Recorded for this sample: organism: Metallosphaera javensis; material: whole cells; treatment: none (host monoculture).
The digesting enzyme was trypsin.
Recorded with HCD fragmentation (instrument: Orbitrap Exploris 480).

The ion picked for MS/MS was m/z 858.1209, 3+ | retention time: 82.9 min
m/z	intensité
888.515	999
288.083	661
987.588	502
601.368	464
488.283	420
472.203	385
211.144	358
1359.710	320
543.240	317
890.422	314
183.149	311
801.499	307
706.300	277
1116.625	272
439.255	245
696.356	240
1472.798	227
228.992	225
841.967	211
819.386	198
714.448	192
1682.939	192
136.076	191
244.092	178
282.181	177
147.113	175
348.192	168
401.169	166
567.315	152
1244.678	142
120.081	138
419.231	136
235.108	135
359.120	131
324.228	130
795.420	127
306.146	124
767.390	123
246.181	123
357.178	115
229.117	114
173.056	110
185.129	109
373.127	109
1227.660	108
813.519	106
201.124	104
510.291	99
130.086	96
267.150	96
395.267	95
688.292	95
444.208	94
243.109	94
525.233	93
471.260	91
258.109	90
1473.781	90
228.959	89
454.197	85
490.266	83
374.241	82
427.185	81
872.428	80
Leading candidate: DGDLAAYLAPIIDQEVSSILNQVK - 99%
Mods: none | Chemical formula: C114H186N28O39 | Mass error: -0.9 ppm | Matched intensity: 85% | Order not shown by the fragments: D1-G2, P10-I11
Fragment annotation:
m/z 130.09: y1-NH3+
m/z 136.08: imm(Y)
m/z 147.11: y1+
m/z 173.06: b2+
m/z 183.15: int PI-CO
m/z 185.13: int LA
m/z 201.12: int SI
m/z 211.14: int PI
m/z 229.12: int DL
m/z 235.11: int AY
m/z 243.11: int NQ
m/z 244.09: int DQ
m/z 246.18: y2+
m/z 258.11: int QE
m/z 282.18: int LAP
m/z 288.08: b3+
m/z 306.15: int AAY
m/z 324.23: int PII
m/z 348.19: int AYL
m/z 357.18: int IDQ
m/z 374.24: y3+
m/z 395.27: int LAPI
m/z 401.17: b4+
m/z 419.23: int LAAY
m/z 439.26: int PIID
m/z 444.21: a5+
m/z 454.20: b5-H2O+
m/z 471.26: y4-NH3+
m/z 472.20: b5+
m/z 488.28: y4+
m/z 525.23: b6-H2O+
m/z 543.24: b6+
m/z 567.32: int PIIDQ
m/z 601.37: y5+
m/z 688.29: b7-H2O+
m/z 696.36: int PIIDQE
m/z 706.30: b7+
m/z 714.45: y6+
m/z 819.39: b8+
m/z 841.97: y15++
m/z 888.52: y8+
m/z 890.42: b9+
m/z 987.59: y9+
m/z 1116.63: y10+
m/z 1227.66: y11-NH3+
m/z 1244.68: y11+
m/z 1359.71: y12+
m/z 1472.80: y13+
m/z 1682.94: y15+